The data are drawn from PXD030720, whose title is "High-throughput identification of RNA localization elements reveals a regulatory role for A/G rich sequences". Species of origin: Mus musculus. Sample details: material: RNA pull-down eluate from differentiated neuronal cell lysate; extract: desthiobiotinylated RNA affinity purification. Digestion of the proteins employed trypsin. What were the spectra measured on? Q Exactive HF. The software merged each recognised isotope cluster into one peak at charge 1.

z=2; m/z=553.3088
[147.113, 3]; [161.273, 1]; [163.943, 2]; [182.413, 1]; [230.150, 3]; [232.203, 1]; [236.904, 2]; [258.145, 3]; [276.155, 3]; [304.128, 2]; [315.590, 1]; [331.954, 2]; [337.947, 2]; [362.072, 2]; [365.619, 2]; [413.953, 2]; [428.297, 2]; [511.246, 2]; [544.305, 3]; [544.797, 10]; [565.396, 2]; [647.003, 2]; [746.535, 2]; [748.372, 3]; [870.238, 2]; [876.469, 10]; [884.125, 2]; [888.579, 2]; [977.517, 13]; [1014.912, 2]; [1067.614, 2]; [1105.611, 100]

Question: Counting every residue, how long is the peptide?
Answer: It has 9 residues.

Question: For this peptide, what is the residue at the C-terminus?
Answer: That is lysine (K).

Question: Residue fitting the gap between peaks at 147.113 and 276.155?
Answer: The two peaks differ by 129.042; this matches glutamate (E), residue mass 129.043.

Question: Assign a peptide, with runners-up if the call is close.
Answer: KTKLTEEEK
Est. probability: 99%

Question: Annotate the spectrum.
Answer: 147.113 = y1, 276.155 = y2, 748.372 = y6, 876.469 = y7, 977.517 = y8, 230.150 = b2, 258.145 = y2-H2O, 544.305 = precursor-H2O^2, 544.797 = precursor-NH3^2, 1105.611 = precursor

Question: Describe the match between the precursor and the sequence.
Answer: We calculate m/z 553.3086, so the error is +0.4 ppm.

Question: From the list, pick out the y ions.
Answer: y1, y2, y6, y7 and y8.

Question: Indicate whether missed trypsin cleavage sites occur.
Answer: The number of missed sites is 2: after K1 and K3.

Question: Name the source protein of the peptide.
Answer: Alpha-S2-casein (CSN1S2, P02663, Bos taurus), residues 165 to 173.